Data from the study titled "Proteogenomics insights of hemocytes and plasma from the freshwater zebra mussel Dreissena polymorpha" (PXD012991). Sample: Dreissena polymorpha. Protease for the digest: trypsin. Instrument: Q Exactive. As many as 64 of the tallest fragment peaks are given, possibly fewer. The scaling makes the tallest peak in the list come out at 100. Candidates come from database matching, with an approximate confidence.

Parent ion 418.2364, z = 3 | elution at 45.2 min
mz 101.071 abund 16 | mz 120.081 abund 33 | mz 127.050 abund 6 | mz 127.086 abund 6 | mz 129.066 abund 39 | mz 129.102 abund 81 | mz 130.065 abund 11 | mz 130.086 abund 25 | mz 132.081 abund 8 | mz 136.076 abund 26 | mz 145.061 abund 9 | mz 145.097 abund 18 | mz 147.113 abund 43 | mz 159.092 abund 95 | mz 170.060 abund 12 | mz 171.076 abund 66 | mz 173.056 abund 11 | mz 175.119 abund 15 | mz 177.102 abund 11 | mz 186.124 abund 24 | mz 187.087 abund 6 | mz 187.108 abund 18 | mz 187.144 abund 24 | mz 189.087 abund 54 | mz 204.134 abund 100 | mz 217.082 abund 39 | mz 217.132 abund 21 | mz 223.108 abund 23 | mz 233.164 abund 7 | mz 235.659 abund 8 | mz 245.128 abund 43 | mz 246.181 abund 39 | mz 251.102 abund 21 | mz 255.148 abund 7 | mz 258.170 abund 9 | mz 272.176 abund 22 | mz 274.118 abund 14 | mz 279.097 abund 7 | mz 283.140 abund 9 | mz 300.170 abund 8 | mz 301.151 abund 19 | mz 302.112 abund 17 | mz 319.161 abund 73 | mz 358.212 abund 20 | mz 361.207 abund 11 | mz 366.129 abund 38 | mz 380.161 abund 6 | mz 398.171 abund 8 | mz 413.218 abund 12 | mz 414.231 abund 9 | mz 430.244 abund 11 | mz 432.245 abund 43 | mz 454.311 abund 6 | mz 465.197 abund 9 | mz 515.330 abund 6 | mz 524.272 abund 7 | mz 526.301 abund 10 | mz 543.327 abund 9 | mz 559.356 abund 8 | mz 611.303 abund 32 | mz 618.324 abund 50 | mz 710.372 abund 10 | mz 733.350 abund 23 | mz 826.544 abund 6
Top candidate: GKPFIVSYDVK (0.99)
PTMs: none | Theoretical neutral mass: 1251.6863 Da | Explained intensity: 26% | Cleavages seen: 8 of 10 | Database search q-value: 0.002
Peaks accounted for: 147.113 -> y1 | 246.181 -> y2 | 361.207 -> y3 | 524.272 -> y4 | 611.303 -> y5 | 710.372 -> y6 | 186.124 -> b2 | 430.244 -> b4 | 543.327 -> b5 | 129.102 -> y1-H2O | 130.086 -> y1-NH3 | 413.218 -> b4-NH3 | 526.301 -> b5-NH3 | 515.330 -> a5 | 120.081 -> imm. F | 136.076 -> imm. Y
Probably mixed in: TDWLDGK (2+), giving 204.134 -> y2 | 217.082 -> b2 | 319.161 -> y3 | 432.245 -> y4 | 618.324 -> y5 | 733.350 -> y6